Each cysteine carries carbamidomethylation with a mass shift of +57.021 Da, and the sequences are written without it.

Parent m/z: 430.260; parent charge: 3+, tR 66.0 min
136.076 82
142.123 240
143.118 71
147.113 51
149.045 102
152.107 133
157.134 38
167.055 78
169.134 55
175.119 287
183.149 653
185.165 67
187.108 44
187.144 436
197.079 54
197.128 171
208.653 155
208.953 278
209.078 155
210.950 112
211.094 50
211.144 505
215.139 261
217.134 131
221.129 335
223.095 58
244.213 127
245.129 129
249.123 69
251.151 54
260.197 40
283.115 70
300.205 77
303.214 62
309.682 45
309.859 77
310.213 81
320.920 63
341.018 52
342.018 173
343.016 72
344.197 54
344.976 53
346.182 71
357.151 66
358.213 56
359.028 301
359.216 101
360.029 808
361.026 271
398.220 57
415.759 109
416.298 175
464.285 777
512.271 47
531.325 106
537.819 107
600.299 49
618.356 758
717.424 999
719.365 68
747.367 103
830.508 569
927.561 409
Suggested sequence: LTFPLVSDIKR
Certainty: almost certain
PTMs: none; Formula: C60H101N15O16; Monoisotopic mass: 1287.7551 Da; Matched intensity: 65%; Precursor neutral mass: 1287.758 Da; Stretches of unproven order: L1-T2
Marked peaks: 175.119 [y1], 183.149 [internal-PL-CO], 187.108 [internal-VS], 187.144 [a2], 197.128 [b2-H2O], 208.653 [y3 2+], 211.144 [internal-PL], 215.139 [b2], 217.134 [internal-FP-CO], 221.129 [internal-TF-CO], 245.129 [internal-FP], 249.123 [internal-TF], 303.214 [y2], 309.682 [y5 2+], 309.859 [y8 3+], 310.213 [internal-PLV], 344.197 [b3-H2O], 358.213 [internal-FPL], 359.216 [y6 2+], 415.759 [y7 2+], 416.298 [y3], 464.285 [y8 2+], 512.271 [internal-PLVSD], 531.325 [y4], 537.819 [y9 2+], 618.356 [y5], 717.424 [y6], 830.508 [y7], 927.561 [y8]

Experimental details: Organism: Entamoeba histolytica HM-1:IMSS. Conditions of this sample: strain: HM-1:IMSS; material: trophozoites; genotype: empty vector (pEhEx-HA mock); treatment: DSP crosslinking; medium: BIS medium; extract: anti-HA co-immunoprecipitation eluate. Proteins were proteolysed with trypsin. Which instrument? Orbitrap Fusion Lumos.